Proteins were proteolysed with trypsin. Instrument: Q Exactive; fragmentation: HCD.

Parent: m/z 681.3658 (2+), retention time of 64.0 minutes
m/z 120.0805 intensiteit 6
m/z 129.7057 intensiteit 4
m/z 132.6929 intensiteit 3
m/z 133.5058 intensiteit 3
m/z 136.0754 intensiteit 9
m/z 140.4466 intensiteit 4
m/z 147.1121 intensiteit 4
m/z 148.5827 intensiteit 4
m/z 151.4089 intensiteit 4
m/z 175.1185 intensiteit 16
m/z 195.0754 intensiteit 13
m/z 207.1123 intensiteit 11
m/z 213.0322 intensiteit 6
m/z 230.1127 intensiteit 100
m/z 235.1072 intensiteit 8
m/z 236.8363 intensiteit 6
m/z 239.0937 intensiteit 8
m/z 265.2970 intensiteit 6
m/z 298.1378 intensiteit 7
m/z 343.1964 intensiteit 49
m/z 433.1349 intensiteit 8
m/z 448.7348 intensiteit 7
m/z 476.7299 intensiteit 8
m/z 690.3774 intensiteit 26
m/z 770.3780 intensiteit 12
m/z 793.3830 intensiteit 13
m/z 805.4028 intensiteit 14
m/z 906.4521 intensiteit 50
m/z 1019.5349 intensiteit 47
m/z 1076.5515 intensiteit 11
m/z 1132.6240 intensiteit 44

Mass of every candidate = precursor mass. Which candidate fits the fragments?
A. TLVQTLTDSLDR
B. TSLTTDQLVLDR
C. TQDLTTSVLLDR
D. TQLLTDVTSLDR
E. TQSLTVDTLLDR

TQLLTDVTSLDR, labeled D. How many b and y ions does each candidate match? 1 for A, 1 for B, 3 for C, 8 for D and 3 for E.

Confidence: firm
Fragment annotation: 175.1185 -> y1 | 230.1127 -> b2 | 343.1964 -> b3 | 690.3774 -> y6 | 805.4028 -> y7 | 906.4521 -> y8 | 1019.5349 -> y9 | 1132.6240 -> y10